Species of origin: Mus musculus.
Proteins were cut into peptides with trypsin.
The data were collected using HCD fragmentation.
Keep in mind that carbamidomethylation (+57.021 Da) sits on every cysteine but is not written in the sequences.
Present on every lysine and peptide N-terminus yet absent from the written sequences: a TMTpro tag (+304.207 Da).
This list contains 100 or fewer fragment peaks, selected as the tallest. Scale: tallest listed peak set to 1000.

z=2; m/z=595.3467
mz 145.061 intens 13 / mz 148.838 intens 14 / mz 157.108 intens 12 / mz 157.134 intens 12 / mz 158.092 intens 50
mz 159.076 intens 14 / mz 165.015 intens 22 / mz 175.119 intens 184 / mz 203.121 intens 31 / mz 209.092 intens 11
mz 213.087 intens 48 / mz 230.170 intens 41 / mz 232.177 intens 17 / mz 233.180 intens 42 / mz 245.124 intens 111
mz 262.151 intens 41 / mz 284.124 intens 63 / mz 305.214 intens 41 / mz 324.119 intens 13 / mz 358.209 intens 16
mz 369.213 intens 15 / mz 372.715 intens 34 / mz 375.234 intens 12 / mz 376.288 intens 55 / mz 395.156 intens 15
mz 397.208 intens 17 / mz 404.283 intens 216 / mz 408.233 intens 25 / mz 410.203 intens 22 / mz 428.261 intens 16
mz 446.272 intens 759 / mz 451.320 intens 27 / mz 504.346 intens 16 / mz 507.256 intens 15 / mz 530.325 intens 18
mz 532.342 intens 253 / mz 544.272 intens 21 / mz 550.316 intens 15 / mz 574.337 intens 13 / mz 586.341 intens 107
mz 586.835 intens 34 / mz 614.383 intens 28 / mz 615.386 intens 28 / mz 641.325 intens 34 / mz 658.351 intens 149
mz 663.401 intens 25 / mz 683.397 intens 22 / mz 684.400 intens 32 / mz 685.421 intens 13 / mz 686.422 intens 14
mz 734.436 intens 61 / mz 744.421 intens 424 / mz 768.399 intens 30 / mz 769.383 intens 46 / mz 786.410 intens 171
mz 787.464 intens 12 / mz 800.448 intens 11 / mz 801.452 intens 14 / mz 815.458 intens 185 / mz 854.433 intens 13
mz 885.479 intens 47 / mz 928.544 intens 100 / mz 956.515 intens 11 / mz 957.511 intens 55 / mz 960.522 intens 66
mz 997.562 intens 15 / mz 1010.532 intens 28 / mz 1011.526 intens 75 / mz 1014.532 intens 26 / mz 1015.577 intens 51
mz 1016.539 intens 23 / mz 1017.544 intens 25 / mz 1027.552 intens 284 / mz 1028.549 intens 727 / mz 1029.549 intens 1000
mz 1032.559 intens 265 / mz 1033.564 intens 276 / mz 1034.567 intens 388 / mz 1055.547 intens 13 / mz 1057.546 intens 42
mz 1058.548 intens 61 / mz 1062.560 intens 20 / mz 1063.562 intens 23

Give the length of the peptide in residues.
It has 8 residues.

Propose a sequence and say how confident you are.
VQPDAISR, 99%

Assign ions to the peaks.
446.27 y4
744.42 b4
532.34 b2
404.28 b1
815.46 b5
175.12 y1
786.41 y7
658.35 y6
245.12 y2-NH3
586.34 precursor-H2O^2+
928.54 b6
284.12 int(PDA)
376.29 a1
1015.58 b7
158.09 y1-NH3
213.09 int(PD)
769.38 y7-NH3
262.15 y2
305.21 tag ion
586.84 precursor-NH3^2+
641.33 y6-NH3
768.40 y7-H2O
544.27 y5-NH3
397.21 int(PDAI)
504.35 a2
428.26 y4-H2O
358.21 y3-NH3
997.56 b7-H2O
375.23 y3
787.46 a5
157.11 y1-H2O

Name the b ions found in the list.
b1, b2, b4, b5, b6 and b7.

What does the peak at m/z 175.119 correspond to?
m/z 175.119: y1, the last residue (R), charge 1+.

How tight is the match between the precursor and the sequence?
From the calculated m/z, 595.3466, an error of +0.1 ppm follows.